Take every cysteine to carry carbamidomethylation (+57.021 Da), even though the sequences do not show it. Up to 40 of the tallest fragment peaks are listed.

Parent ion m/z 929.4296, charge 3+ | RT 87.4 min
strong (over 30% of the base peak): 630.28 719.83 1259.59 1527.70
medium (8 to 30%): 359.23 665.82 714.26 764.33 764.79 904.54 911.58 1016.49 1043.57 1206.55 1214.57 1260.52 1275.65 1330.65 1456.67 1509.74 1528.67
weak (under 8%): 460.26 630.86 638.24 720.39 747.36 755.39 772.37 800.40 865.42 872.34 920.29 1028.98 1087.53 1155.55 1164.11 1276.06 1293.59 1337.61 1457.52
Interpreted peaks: {"y3": 359.23, "y4": 460.26, "y11^2": 630.28, "b13-H2O^2": 638.24, "y12^2": 665.82, "b14-H2O^2": 719.83, "y13^2": 747.36, "b15-H2O^2": 755.39, "b15^2": 764.33, "y7-NH3": 772.37, "y15^2": 872.34, "y8": 904.54, "y9-NH3": 1016.49, "b11": 1043.57, "b22^2": 1164.11, "b12": 1206.55, "b23^2": 1214.57, "y11": 1259.59, "y11 isotope": 1260.52, "b13-H2O": 1275.65, "b13": 1293.59, "y12": 1330.65, "b14": 1456.67, "b14 isotope": 1457.52, "b15-H2O": 1509.74, "b15": 1527.70, "b15 isotope": 1528.67}
Possible sequences:
1. LGTITSQGADVYSYAPEEDTEVTDPK - 0.90
Modifications: none; Formula: C120H184N28O48; Intensity explained: 85%; Cleavages seen: 8 of 25; Protein: Ubiquitin carboxyl-terminal hydrolase (AB1Y20_001974, A0AB34J9S7); Protein's organism: Prymnesium parvum; Precursor neutral mass: 2785.267 Da; Residues whose order the peaks leave open: L1-V11, P16-E18, D19-V22, D24-K26

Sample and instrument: Taxon: Prymnesium parvum. Lyophilized cells lysed in urea/SDS buffer, sonicated, reduced (DTT), alkylated (IAA), trypsin digested; nanoLC C18 (150 mm) 183-min gradient, Orbitrap Fusion positive mode, data-dependent HCD with ion-trap MS2. Experimental condition: strain: 12B1; material: lyophilized cell pellet; extract: tryptic peptides (urea/SDS lysate). Proteolysis was carried out with trypsin. The instrument was Orbitrap Fusion, and the fragmentation method was CID. Fragment masses are of low resolution, good to about 0.5 m/z.